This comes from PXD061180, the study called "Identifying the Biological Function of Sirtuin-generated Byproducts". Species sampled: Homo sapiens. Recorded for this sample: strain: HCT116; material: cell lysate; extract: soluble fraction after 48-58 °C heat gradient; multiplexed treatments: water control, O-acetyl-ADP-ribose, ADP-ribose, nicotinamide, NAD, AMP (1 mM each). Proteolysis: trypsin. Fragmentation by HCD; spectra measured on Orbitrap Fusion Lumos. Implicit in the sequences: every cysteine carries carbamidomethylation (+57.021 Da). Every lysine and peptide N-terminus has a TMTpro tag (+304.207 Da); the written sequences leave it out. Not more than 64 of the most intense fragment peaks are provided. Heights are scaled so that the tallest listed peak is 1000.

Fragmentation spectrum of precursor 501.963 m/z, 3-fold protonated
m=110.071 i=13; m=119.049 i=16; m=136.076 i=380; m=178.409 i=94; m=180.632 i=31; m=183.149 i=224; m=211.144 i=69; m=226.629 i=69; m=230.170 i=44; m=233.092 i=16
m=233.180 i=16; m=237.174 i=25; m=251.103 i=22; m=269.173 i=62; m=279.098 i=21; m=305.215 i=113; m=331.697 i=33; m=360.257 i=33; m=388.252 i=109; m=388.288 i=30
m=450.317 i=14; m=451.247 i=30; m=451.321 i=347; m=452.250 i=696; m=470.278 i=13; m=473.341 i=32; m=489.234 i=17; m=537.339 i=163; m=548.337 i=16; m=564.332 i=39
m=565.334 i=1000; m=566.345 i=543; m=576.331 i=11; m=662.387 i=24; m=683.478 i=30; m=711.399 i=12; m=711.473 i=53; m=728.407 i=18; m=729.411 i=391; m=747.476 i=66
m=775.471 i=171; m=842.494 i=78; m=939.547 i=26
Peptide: M[+15.9949]IPLYDK [99%]
Modifications: oxidation on M1; Formula: C57[13C]14H116N10[15N]4O18S; Explained intensity: 85%; Precursor neutral mass: 1502.867 Da
Fragment matches: immonium Y = 136.08; int(IP-CO) = 183.15; int(IP) = 211.14; int(YD-CO) = 251.10; int(YD) = 279.10; tag ion = 305.22; y1 = 451.32; b1 = 452.25; y5 2+ = 470.28; int(PLYD) = 489.23; a2 = 537.34; y2-H2O = 548.34; b2 = 565.33; y2 = 566.35; b3 = 662.39; y3-H2O = 711.40; b4-CH4SO = 711.47; y3 = 729.41; a4 = 747.48; b4 = 775.47; y4 = 842.49; y5 = 939.55